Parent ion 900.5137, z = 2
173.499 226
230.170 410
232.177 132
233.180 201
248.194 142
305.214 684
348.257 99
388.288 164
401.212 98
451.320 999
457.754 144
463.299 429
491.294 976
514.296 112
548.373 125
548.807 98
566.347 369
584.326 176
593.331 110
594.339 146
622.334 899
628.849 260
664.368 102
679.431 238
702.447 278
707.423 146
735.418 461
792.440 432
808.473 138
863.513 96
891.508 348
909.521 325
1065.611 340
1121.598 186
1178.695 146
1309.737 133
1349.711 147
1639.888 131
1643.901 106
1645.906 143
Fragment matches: 305.21: whole tag, 451.32: y1, 463.30: a1, 491.29: b1, 566.35: y2, 594.34: a2, 622.33: b2, 679.43: y3, 707.42: a3, 735.42: b3, 792.44: b4, 808.47: y4, 863.51: a5, 891.51: b5, 909.52: y5, 1065.61: y7, 1121.60: b7, 1178.70: y8, 1309.74: y9, 1349.71: b9
Top hit: (+304.21)-WMIGVTEIDK(+304.21) (high)
Modified residues: a TMTpro tag on the N-terminus and a TMTpro tag on K10; Chemical formula: C70[13C]14H136N14[15N]4O22S; Error: -1.1 ppm; Share of listed intensity explained: 70%; Bonds covered: 9 of 9; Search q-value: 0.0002; Protein match: 1-acyl-sn-glycerol-3-phosphate acyltransferase delta (Agpat4, Q924S1); Organism: Rattus norvegicus; Observed mass: 1799.013 Da; Order not fixed by the main ion series: none

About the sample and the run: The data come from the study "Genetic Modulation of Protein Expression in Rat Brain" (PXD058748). Biological source: Rattus norvegicus. The proteins had been digested by trypsin. The instrument was Orbitrap Fusion, and the fragmentation method was HCD.